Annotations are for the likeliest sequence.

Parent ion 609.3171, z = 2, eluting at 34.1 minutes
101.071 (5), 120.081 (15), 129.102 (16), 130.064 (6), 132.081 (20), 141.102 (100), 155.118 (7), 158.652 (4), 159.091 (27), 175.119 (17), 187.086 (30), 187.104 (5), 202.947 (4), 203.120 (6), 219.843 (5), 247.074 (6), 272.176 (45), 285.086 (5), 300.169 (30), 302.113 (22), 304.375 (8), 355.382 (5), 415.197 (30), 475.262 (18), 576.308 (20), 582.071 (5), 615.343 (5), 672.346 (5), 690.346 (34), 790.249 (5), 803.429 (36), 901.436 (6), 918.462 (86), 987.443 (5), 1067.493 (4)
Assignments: 175.119: y1 | 475.262: y5 | 576.308: y6 | 690.346: y7 | 803.429: y8 | 918.462: y9 | 300.169: b2 | 415.197: b3 | 672.346: y7-18 | 901.436: y9-17 | 272.176: a2 | 302.113: internal-WD | 159.091: imm. W
Interpretation: LWDLNTGATAR
P(correct): 99%
Molecular formula: C53H84N16O17 | Precursor mass error: -0.3 ppm | Stretches of unproven order: L1-W2, G7-A10

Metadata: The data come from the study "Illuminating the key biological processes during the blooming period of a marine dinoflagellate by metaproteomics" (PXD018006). In terms of species, the sample is from Prorocentrum donghaiense. The sample: material: cells (field phytoplankton); setting: coastal sea, dinoflagellate bloom area; extract: tryptic peptides, high-pH reversed-phase fraction. For digestion, trypsin was used. Run on Q Exactive HF, fragmented with HCD.